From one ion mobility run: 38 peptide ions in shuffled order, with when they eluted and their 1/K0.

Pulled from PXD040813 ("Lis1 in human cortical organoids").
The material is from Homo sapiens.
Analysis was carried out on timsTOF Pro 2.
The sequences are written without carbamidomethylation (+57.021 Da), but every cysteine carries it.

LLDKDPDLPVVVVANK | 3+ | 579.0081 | 54.2 min | 0.889
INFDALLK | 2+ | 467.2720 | 58.9 min | 0.780
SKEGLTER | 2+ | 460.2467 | 1.6 min | 0.761
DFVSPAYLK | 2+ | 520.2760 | 48.0 min | 0.822
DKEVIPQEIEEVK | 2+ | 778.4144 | 41.8 min | 0.983
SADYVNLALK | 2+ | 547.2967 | 44.2 min | 0.839
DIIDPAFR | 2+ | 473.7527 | 48.0 min | 0.779
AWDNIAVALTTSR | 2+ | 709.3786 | 61.6 min | 0.952
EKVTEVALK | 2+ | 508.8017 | 14.9 min | 0.820
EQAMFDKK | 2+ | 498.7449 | 7.2 min | 0.807
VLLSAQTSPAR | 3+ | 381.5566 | 45.2 min | 0.724
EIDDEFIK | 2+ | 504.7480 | 40.0 min | 0.823
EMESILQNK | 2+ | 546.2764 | 29.6 min | 0.855
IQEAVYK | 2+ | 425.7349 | 12.6 min | 0.745
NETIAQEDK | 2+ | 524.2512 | 6.7 min | 0.805
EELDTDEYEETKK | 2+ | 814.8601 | 19.0 min | 0.993
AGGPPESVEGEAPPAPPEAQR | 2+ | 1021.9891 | 35.7 min | 1.106
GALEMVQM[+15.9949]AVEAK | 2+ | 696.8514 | 56.6 min | 0.937
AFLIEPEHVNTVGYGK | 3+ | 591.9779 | 48.7 min | 0.816
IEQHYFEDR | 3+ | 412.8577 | 18.5 min | 0.693
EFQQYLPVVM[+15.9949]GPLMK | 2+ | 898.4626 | 69.6 min | 1.070
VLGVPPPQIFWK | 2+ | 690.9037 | 70.6 min | 0.928
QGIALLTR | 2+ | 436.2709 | 37.2 min | 0.752
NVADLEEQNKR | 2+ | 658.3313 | 10.8 min | 0.917
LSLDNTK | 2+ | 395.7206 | 13.2 min | 0.712
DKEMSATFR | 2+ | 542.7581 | 13.6 min | 0.832
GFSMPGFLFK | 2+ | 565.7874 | 72.4 min | 0.827
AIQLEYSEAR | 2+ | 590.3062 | 31.9 min | 0.879
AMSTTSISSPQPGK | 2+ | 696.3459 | 21.7 min | 0.921
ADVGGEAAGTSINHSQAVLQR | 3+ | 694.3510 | 30.6 min | 0.841
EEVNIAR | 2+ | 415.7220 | 12.6 min | 0.762
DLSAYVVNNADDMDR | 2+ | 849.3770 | 54.6 min | 1.011
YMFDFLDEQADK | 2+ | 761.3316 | 68.5 min | 0.972
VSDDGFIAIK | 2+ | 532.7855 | 43.4 min | 0.828
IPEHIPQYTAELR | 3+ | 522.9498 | 41.7 min | 0.794
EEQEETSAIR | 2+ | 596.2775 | 10.6 min | 0.836
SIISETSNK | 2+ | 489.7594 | 12.8 min | 0.784
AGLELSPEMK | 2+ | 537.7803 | 39.1 min | 0.845